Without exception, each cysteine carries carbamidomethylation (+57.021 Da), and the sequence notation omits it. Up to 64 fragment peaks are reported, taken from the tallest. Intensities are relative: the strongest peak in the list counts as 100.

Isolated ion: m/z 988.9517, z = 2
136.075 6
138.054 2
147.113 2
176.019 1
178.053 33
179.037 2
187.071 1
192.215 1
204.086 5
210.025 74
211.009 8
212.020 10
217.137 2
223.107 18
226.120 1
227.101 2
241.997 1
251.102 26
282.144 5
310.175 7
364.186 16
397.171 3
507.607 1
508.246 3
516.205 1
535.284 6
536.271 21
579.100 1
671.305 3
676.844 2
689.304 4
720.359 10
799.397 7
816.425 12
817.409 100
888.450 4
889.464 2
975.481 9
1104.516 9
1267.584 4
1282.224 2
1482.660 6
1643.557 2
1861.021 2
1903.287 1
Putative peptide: SYLMTNYESAPPSPQ[+0.9840]YK
Match confidence: probable
Close rivals: none in contention
Monoisotopic mass: 1975.8873 Da | Mass error: +0.8 ppm | Explained intensity: 58% | Bond coverage: 12 of 16 | From protein: Gamma-glutamylcyclotransferase (GGCT, O75223) | Order not fixed by the main ion series: S1-Y2, T5-N6, P12-S13, P14-Q15
What each peak is: 147.113 (y1 +K); 310.175 (y2 +Y); 536.271 (y4 +PQ[+0.9840]); 720.359 (y6 +PS); 817.409 (y7 +P); 888.450 (y8 +A); 975.481 (y9 +S); 1104.516 (y10 +E); 1267.584 (y11 +Y); 1482.660 (y13 +TN); 251.102 (b2 +SY); 364.186 (b3 +L); 799.397 (y7-H2O); 223.107 (a2); 227.101 (int PQ[+0.9840]); 282.144 (int PPS); 671.305 (int PPSPQ[+0.9840]Y); 136.075 (Y immonium)

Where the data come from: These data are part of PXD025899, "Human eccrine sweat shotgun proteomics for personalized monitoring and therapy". Sample origin: Homo sapiens. Recorded for this sample: material: eccrine sweat; clinical group: healthy. The peptides result from digestion with trypsin. The spectra were recorded on Q Exactive Plus. Where isotope peaks gave a fragment's charge, it was converted to its singly charged m/z.